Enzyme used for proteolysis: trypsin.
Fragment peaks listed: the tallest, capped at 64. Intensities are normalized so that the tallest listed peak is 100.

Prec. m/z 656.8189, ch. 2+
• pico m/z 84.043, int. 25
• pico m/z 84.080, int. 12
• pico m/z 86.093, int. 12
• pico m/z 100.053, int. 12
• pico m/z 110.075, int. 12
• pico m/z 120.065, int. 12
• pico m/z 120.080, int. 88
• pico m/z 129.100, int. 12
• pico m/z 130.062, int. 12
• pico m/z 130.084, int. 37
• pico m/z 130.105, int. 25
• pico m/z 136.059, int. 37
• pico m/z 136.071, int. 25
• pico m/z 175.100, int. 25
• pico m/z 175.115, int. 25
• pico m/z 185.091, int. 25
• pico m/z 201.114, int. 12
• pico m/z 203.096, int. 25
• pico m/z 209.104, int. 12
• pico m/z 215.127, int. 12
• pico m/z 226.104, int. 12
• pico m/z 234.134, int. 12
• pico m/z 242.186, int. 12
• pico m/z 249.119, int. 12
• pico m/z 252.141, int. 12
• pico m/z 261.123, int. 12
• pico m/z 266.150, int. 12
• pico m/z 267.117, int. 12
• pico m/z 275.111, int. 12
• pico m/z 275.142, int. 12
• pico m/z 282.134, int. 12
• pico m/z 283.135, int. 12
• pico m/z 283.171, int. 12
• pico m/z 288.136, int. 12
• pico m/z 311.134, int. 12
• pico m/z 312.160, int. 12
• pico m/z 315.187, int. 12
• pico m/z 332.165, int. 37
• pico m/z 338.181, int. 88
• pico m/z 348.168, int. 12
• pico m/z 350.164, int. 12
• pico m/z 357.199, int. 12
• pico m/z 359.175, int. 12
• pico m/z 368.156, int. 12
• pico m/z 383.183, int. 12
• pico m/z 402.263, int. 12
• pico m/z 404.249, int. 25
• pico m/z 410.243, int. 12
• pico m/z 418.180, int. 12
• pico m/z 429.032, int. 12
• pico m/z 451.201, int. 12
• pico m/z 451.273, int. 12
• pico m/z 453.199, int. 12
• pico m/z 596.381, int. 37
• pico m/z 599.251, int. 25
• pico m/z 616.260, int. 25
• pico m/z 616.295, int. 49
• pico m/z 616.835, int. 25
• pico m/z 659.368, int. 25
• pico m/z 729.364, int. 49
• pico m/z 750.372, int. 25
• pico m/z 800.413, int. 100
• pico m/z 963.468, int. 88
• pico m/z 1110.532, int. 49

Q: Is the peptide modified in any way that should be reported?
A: No modification to report.

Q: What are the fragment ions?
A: 120.080 -> imm(F) | 185.091 -> b2-H2O | 332.165 -> b3-H2O | 338.181 -> y2 | 350.164 -> b3 | 599.251 -> y4-NH3 | 616.260 -> y4 | 729.364 -> y5 | 963.468 -> y7 | 1110.532 -> y8

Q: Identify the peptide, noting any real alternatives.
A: TTFYALYDYR, almost certain, 98%

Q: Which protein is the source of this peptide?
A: Outer membrane protein (HPATCC43504_01278, A0AAD1DBL1, Helicobacter pylori), residues 302 to 311 (shared; other genes: 4).

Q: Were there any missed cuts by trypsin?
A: Missed cleavages: none.